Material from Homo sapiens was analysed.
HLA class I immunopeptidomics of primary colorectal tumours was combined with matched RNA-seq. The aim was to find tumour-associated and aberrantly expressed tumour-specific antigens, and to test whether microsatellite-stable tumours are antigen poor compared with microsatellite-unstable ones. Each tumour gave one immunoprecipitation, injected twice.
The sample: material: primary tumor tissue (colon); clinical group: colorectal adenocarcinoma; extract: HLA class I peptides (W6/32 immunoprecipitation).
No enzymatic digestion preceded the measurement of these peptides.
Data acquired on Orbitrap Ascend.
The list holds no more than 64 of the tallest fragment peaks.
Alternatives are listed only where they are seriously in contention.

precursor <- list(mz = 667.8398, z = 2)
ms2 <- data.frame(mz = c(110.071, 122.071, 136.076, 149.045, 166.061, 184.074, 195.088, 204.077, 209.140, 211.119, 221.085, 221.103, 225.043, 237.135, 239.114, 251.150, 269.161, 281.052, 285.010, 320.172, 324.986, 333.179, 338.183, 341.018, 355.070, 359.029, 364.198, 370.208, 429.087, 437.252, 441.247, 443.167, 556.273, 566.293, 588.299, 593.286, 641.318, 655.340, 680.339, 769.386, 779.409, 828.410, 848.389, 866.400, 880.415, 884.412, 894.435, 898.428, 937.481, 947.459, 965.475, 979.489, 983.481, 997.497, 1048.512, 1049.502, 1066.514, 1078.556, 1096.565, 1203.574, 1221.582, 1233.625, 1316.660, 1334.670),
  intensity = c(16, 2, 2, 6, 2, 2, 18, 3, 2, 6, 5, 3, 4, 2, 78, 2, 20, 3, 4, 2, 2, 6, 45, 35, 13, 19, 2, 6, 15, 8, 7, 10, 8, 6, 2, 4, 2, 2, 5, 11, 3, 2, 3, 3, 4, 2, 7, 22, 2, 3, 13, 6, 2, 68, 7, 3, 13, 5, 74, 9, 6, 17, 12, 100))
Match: THVVENVDATHI - 99%
Modifications: none | Precursor mass error: +1.8 ppm | Intensity explained: 76% | Backbone bonds with an ion: 11 of 11 | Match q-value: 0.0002 | Source protein: Coagulation factor XIII A chain (F13A1, P00488) | Location: 450-461 | Species: Homo sapiens | Observed mass: 1333.665 Da | Stretches of unproven order: none
Assignments:
- imm H, 110.071
- int HV-CO, 209.140
- a(2)+, 211.119
- b(2)-H2O+, 221.103
- int HV, 237.135
- b(2)+, 239.114
- y(2)-H2O+, 251.150
- y(2)+, 269.161
- b(3)-H2O+, 320.172
- b(3)+, 338.183
- y(3)+, 370.208
- b(4)+, 437.252
- y(4)+, 441.247
- y(5)+, 556.273
- b(5)+, 566.293
- b(11)-H2O++, 593.286
- y(6)+, 655.340
- b(6)+, 680.339
- y(7)+, 769.386
- b(7)+, 779.409
- y(8)-H2O+, 880.415
- b(8)+, 894.435
- y(8)+, 898.428
- a(9)+, 937.481
- b(9)-H2O+, 947.459
- b(9)+, 965.475
- y(9)-H2O+, 979.489
- y(9)+, 997.497
- b(10)-H2O+, 1048.512
- b(10)+, 1066.514
- y(10)-H2O+, 1078.556
- y(10)+, 1096.565
- b(11)+, 1203.574
- y(11)+, 1233.625
- prec+, 1334.670